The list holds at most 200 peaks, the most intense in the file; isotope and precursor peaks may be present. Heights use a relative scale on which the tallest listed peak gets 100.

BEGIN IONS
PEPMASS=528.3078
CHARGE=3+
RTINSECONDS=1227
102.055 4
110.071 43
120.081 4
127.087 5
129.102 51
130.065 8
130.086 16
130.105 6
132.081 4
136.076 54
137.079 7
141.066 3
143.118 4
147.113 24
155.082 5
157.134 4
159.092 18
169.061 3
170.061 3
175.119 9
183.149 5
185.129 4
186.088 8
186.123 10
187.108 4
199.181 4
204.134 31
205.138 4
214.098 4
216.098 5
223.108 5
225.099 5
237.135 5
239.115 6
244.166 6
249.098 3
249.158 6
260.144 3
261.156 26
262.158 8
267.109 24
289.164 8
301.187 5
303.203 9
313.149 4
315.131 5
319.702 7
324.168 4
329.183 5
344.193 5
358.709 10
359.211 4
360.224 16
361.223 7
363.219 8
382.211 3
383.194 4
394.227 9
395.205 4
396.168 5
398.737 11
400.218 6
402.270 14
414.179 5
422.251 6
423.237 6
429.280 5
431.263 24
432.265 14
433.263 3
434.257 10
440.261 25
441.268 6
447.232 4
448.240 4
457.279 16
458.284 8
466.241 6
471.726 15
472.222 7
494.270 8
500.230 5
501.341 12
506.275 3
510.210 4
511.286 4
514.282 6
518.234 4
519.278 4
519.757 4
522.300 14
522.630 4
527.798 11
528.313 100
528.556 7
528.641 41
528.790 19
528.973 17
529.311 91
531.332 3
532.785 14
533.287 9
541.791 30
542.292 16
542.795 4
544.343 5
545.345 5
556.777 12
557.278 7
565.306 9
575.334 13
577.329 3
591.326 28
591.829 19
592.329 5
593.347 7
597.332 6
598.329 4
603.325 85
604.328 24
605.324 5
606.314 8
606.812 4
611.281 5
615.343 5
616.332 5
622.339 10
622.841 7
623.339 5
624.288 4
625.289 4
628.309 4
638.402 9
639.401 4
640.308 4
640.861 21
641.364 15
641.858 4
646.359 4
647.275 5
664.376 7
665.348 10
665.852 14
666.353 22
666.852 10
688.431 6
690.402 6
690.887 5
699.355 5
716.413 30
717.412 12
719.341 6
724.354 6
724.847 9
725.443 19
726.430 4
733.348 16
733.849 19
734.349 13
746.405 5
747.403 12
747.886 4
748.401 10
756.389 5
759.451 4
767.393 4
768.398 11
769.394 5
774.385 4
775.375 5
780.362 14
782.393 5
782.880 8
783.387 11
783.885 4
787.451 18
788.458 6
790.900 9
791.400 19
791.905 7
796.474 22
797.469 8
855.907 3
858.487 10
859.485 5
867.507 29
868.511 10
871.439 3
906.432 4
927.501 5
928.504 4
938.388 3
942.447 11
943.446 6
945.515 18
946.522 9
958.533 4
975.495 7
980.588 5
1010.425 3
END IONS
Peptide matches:
1. RVPSYLAASHVVVGK (secure, 99%)
Modified residues: none
Chemical formula: C72H119N21O19
Calculated mass: 1581.8991 Da
Precursor mass error: +1.6 ppm
Explained intensity: 45%
Backbone bonds with an ion: 12 of 14
Measured neutral mass: 1581.902 Da
Order taken from the database: R1-V2, P3-S4
Matched peaks:
| m/z | ion |
|---|---|
| 147.11 | y1 |
| 204.13 | y2 |
| 303.20 | y3 |
| 402.27 | y4 |
| 501.34 | y5 |
| 638.40 | y6 |
| 319.70 | y6²⁺ |
| 725.44 | y7 |
| 363.22 | y7²⁺ |
| 796.47 | y8 |
| 398.74 | y8²⁺ |
| 867.51 | y9 |
| 434.26 | y9²⁺ |
| 980.59 | y10 |
| 664.38 | y13²⁺ |
| 440.26 | b4 |
| 603.33 | b5 |
| 716.41 | b6 |
| 358.71 | b6²⁺ |
| 787.45 | b7 |
| 394.23 | b7²⁺ |
| 858.49 | b8 |
| 945.52 | b9 |
| 541.79 | b10²⁺ |
| 591.33 | b11²⁺ |
| 640.86 | b12²⁺ |
| 690.40 | b13²⁺ |
| 129.10 | y1-H2O |
| 130.09 | y1-NH3 |
| 186.12 | y2-H2O |
| 187.11 | y2-NH3 |
| 120.08 | b2-NH3²⁺ |
| 422.25 | b4-H2O |
| 423.24 | b4-NH3 |
| 927.50 | b9-H2O |
| 532.79 | b10-H2O²⁺ |
| 575.33 | a5 |
| 759.45 | a7 |
| 522.30 | precursor-H2O³⁺ |
| 157.13 | int LA-CO |
| 185.13 | int LA |
| 225.10 | int SH |
| 237.14 | int HV |
| 324.17 | int SHV |
| 395.21 | int ASHV |
| 110.07 | imm(H) |
| 136.08 | imm(Y) |
| 130.11 | y1-H2O isotope |
| 137.08 | imm(Y) isotope |
| 205.14 | y2 isotope |
| 359.21 | b6²⁺ isotope |
| 441.27 | b4 isotope |
| 522.63 | precursor-H2O³⁺ isotope |
| 533.29 | b10-H2O²⁺ isotope |
| 542.29 | b10²⁺ isotope |
| 542.80 | b10²⁺ 2nd isotope |
| 591.83 | b11²⁺ isotope |
| 592.33 | b11²⁺ 2nd isotope |
| 604.33 | b5 isotope |
| 639.40 | y6 isotope |
| 641.36 | b12²⁺ isotope |
| 717.41 | b6 isotope |
| 788.46 | b7 isotope |
| 859.49 | b8 isotope |
| 868.51 | y9 isotope |
| 928.50 | b9-H2O isotope |
| 946.52 | b9 isotope |

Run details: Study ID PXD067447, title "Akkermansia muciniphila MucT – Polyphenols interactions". The sample was taken from Akkermansia muciniphila ATCC BAA-835. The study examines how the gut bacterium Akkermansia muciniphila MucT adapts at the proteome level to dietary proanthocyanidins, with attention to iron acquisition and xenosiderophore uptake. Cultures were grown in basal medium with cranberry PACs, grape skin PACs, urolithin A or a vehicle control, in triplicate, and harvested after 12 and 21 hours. The sample: strain: MucT (ATCC BAA-835); material: cells; medium: basal medium; treatment: vehicle control; time: 21 h. Protease for the digest: trypsin. The spectra come from Orbitrap Exploris 480, and fragmentation was by HCD.